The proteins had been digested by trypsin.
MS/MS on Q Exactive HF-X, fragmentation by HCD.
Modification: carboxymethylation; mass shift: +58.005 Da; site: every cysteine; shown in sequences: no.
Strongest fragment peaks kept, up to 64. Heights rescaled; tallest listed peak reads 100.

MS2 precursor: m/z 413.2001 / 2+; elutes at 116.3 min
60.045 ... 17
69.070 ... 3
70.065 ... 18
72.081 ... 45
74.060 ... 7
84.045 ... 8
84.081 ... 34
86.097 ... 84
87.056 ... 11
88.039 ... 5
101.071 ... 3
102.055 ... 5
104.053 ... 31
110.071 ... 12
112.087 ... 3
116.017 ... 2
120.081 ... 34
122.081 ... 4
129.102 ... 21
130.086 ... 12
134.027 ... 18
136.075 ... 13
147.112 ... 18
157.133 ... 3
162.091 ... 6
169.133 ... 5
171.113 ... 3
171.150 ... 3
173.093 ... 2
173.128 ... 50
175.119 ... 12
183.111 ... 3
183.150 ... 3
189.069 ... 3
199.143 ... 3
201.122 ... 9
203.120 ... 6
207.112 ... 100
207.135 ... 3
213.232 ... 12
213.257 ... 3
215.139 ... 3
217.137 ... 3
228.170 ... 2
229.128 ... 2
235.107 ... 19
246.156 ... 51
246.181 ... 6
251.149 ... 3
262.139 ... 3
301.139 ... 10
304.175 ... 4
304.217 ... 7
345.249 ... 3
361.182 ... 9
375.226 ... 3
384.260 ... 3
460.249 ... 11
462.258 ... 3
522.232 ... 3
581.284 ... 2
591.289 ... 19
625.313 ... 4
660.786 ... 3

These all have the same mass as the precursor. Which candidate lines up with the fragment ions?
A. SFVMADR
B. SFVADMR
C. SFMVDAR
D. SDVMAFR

Candidate C, SFMVDAR.

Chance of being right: 0.95
Ions assigned:
a2: 207.112
y2: 246.156
imm V: 72.081
imm F: 120.081
imm M: 104.053
y5: 591.289
b2: 235.107
a1: 60.045
y1: 175.119
y4: 460.249
y3: 361.182
imm D: 88.039
imm R-NH3: 112.087
y2-NH3: 229.128